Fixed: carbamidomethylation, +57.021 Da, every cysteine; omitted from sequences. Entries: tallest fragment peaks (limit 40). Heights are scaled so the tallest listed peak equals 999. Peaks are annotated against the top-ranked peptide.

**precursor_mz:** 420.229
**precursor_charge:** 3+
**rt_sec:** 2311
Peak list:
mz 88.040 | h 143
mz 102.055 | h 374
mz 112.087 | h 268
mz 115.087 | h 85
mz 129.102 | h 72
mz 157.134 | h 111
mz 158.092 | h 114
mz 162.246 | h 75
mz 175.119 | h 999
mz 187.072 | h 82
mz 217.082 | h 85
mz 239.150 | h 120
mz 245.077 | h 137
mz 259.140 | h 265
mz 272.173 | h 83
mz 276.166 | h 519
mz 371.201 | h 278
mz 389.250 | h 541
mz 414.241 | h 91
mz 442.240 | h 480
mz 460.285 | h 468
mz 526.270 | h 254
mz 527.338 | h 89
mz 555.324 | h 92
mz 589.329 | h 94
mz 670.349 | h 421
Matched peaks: 175.119 -> y1; 276.166 -> y2; 389.250 -> y3; 460.285 -> y4; 589.329 -> y5; 371.201 -> b3; 442.240 -> b4; 555.324 -> b5; 670.349 -> b6; 158.092 -> y1-NH3; 259.140 -> y2-NH3; 239.150 -> b2-NH3; 187.072 -> internal DA; 217.082 -> internal DE-CO; 245.077 -> internal DE; 88.040 -> immonium D; 102.055 -> immonium E; 112.087 -> immonium R-NH3
Shortlist:
1. VRDALDEAITR | firm, 99%
Theoretical neutral mass: 1257.6677 Da
Explained intensity: 86%
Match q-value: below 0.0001
Order not fixed by the main ion series: V1-D3

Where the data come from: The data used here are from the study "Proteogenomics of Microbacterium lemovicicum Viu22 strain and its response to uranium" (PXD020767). The sample comes from Microbacterium sp. LEw-1055. Sample details: strain: Viu22. Proteins were digested with trypsin. Spectra from Q Exactive HF.